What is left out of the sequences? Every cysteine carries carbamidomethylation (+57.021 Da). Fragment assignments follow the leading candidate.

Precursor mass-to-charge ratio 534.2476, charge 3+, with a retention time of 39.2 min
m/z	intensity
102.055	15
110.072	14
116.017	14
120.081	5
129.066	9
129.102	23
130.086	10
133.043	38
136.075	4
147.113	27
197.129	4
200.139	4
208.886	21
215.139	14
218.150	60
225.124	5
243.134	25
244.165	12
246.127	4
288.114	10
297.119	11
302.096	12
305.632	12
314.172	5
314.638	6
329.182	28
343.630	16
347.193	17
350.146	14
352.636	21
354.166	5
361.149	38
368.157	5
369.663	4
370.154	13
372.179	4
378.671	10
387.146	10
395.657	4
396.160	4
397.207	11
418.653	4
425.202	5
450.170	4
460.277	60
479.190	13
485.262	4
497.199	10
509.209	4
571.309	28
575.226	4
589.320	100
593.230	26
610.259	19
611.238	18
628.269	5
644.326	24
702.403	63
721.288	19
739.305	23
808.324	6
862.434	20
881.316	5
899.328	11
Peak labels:
  147.113 y_1 +K
  218.150 y_2 +A
  347.193 y_3 +E
  460.277 y_4 +L
  589.320 y_5 +E
  702.403 y_6 +L
  862.434 y_7 +C
  368.157 b_3 +ETH
  497.199 b_4 +E
  611.238 b_5 +N
  739.305 b_6 +Q
  370.154 b_6²⁺
  899.328 b_7 +C
  450.170 b_7²⁺
  129.102 y_1-H2O
  130.086 y_1-NH3
  200.139 y_2-H2O
  329.182 y_3-H2O
  571.309 y_5-H2O
  350.146 b_3-H2O
  479.190 b_4-H2O
  593.230 b_5-H2O
  297.119 b_5-H2O²⁺
  721.288 b_6-H2O
  361.149 b_6-H2O²⁺
  881.316 b_7-H2O
  102.055 a_1
  215.139 int. LE-CO
  225.124 int. LE-H2O
  243.134 int. LE
  314.172 int. LEA
  354.166 int. ELE-H2O
  372.179 int. ELE
  485.262 int. LELE
  509.209 int. HENQ
  110.072 imm H
  133.043 imm C(cam)
Rank 1: ETHENQCLELEAK
Match probability: 99%
Chemical formula: C65H105N19O26S | Monoisotopic mass: 1599.7199 Da | Explained intensity: 75% | Bond coverage: 10 of 12 | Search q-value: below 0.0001 | Neutral mass: 1599.721 Da | Residues the ladder does not order: E1-H3

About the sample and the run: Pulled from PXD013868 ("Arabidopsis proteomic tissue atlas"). Species: Arabidopsis thaliana. enzyme=trypsin. Acquisition: HCD on Q Exactive HF.